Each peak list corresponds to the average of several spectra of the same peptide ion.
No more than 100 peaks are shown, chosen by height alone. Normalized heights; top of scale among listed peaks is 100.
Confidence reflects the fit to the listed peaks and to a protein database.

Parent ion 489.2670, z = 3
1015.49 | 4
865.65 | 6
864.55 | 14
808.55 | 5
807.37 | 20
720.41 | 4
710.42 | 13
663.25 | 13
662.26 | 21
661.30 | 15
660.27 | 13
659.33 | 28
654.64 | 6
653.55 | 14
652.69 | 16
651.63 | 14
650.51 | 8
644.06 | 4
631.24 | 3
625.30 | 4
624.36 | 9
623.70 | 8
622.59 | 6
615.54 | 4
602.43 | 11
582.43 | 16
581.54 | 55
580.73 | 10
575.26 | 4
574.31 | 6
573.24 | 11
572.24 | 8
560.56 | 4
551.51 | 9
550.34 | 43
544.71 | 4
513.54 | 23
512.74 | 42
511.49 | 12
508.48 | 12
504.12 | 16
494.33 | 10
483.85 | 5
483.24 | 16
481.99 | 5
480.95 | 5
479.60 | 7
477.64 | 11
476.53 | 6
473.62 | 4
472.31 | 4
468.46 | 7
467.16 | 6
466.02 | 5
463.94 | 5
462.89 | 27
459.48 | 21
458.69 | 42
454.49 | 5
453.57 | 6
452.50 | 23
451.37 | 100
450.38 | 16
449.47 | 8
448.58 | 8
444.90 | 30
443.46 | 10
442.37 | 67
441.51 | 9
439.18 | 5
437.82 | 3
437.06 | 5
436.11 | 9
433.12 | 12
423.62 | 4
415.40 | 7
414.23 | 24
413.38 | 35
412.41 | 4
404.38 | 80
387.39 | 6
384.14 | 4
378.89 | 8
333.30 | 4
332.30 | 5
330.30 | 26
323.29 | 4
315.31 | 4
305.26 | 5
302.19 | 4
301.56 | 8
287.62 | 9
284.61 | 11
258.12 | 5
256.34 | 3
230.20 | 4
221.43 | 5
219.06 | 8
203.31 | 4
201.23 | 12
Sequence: [+304.2054]-HC[+57.0215]GPC[+57.0215]VK[+304.2054]
Conf.: high, 99%
Competing matches: nothing close
Elemental formula: C48[13C]14H104N18[15N]2O16S2
Calculated mass: 1464.7791 Da
Intensity explained: 43%
Bonds covered: 6 of 6
Source protein: Thioredoxin-like protein CDSP32, chloroplastic (CDSP32, Q9SGS4)
Residues: 218-224
Residues the ladder does not order: none
Explained peaks: y1 (451.37); y4++ (404.38); b1 (442.37); y2 (550.34); b5++ (458.69); y6++ (512.74); b3 (659.33); b3++ (330.30); y1 M+1 (452.50); y4 (807.37); y5 (864.55); b3 M+1 (660.27); y3 (710.42); b6++ (508.48); b2 (602.43); b1 M+1 (443.46); y2 M+1 (551.51); b4++ (378.89); y5 M+1 (865.65); y4 M+1 (808.55); b6 (1015.49)

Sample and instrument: The specimen is from Arabidopsis thaliana. Dissociation method: CID. Fragment m/z values are accurate only to about 0.5.